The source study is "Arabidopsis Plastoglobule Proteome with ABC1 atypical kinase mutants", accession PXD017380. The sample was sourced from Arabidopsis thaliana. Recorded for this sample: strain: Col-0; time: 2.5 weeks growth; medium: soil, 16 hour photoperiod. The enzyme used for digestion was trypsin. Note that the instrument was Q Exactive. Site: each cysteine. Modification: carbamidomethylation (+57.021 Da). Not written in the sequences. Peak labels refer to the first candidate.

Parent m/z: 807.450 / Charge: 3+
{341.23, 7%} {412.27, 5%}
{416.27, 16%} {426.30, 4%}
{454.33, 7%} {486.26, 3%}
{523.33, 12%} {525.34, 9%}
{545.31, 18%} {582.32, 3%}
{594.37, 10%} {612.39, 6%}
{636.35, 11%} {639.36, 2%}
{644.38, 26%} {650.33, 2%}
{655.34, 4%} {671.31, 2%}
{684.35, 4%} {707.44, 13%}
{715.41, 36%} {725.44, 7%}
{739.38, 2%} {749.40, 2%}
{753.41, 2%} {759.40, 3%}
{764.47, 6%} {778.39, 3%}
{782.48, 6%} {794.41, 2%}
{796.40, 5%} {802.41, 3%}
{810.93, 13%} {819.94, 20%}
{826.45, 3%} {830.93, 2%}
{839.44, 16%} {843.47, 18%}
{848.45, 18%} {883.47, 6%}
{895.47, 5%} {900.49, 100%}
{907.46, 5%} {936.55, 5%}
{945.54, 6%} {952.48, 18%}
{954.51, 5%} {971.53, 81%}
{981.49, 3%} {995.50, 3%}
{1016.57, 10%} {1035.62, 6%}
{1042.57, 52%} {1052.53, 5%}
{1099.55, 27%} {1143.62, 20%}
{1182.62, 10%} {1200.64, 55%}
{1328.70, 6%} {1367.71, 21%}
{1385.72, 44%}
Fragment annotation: 545.31 [y_5], 644.38 [y_6 +V], 715.41 [y_7 +A], 843.47 [y_8 +Q], 900.49 [y_9 +G], 971.53 [y_10 +A], 1042.57 [y_11 +A], 1143.62 [y_12 +T], 1200.64 [y_13 +G], 1328.70 [y_14 +Q], 1385.72 [y_15 +G], 819.94 [y_18++ +PGV], 848.45 [y_19++ +G], 525.34 [b_6], 782.48 [b_9 +SIG], 936.55 [b_11 +PG], 1035.62 [b_12 +V], 826.45 [y_8-NH3], 883.47 [y_9-NH3], 954.51 [y_10-NH3], 1182.62 [y_13-H2O], 1367.71 [y_15-H2O], 684.35 [y_15-H2O++], 810.93 [y_18-H2O++], 839.44 [y_19-H2O++], 594.37 [b_7-H2O], 707.44 [b_8-H2O], 764.47 [b_9-H2O]
Call: LAVGLASIGPGVGQGTAAGQAVEGIAR (99%)
Formula: C104H178N32O34
Monoisotopic mass: 2419.3183 Da
Intensity explained: 76%
Specificity: one end was not made by the enzyme
Order not fixed by the main ion series: L1-A6, S7-I8, P10-G11, E23-R27